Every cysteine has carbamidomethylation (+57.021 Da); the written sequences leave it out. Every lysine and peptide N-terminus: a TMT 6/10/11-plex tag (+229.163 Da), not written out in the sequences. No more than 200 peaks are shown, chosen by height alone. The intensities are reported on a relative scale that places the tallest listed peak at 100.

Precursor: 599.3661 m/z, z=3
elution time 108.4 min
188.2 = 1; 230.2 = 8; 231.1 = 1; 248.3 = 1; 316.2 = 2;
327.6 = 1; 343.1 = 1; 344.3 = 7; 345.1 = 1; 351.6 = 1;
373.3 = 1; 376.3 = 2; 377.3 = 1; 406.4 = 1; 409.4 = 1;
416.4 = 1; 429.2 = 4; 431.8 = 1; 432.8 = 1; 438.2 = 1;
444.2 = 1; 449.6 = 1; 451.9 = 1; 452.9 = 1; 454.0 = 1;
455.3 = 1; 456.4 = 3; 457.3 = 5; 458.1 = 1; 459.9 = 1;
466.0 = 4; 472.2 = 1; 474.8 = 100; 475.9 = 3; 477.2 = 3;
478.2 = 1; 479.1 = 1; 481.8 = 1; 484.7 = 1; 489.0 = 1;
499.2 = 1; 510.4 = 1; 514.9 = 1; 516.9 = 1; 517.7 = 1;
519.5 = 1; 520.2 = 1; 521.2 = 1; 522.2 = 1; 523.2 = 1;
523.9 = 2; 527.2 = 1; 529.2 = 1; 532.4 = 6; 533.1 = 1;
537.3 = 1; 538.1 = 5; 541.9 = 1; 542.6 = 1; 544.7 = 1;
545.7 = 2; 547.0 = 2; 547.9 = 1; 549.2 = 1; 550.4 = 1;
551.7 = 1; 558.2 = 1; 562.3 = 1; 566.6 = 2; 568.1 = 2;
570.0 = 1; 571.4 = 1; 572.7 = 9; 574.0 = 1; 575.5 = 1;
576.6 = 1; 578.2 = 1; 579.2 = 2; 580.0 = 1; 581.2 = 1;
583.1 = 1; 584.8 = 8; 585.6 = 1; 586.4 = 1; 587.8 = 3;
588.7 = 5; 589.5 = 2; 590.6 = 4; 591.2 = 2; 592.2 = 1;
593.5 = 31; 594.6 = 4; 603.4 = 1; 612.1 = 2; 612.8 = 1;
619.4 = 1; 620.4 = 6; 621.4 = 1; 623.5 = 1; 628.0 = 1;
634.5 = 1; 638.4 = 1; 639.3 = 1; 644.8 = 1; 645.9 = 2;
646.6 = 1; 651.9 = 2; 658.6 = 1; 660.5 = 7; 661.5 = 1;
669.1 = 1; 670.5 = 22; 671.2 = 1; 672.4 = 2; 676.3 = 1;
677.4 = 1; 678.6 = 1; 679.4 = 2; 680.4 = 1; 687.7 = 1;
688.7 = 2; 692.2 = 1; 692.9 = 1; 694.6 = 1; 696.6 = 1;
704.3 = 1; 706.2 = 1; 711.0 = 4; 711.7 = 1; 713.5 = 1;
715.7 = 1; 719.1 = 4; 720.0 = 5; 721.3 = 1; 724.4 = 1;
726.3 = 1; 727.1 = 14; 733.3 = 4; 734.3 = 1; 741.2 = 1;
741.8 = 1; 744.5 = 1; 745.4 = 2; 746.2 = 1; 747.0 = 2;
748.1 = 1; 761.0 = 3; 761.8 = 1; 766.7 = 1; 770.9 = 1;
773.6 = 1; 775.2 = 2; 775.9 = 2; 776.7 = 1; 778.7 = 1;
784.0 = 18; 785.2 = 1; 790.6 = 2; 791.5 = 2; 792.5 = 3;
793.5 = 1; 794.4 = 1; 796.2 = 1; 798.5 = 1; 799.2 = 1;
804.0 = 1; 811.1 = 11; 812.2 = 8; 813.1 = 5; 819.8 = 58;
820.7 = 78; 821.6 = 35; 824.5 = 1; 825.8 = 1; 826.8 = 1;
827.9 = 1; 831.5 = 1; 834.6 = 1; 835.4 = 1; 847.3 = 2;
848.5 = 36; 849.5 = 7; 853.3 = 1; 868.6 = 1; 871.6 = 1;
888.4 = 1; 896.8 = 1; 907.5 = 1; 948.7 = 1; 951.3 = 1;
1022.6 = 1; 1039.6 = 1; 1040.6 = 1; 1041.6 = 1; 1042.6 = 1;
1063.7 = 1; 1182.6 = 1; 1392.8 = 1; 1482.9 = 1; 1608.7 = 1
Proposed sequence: NIYIDKNTK (confidence 0.99)
Molecular formula: C73[13C]12H141N16[15N]3O22 | Monoisotopic mass: 1795.0812 Da | Explained intensity: 40% | Cleavages seen: 8 of 8 | Residues the ladder does not order: none
Assignments:
230.2  y2-H2O 2+
344.3  b1
376.3  y1
429.2  a2
457.3  b2
458.1  b2 M+1
466.0  y4-H2O 2+
474.8  y4 2+
477.2  y2
478.2  y2 M+1
532.4  y5 2+
591.2  y3
593.5  precursor-H2O 3+
620.4  b3
621.4  b3 M+1
660.5  b7 2+
670.5  y7 2+
711.0  b8 2+
727.1  y8 2+
733.3  b4
734.3  b4 M+1
848.5  b5
849.5  b5 M+1

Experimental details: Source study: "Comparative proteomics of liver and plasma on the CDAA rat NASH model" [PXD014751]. Sample origin: Rattus norvegicus. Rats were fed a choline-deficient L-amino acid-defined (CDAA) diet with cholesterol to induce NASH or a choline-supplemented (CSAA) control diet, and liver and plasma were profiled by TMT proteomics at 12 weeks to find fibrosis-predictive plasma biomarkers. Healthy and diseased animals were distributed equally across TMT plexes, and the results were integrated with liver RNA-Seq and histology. Protease used: trypsin. Instrument used: Orbitrap Fusion Lumos. Fragmentation used: CID. MS2 resolution: low (0.5 m/z tolerance).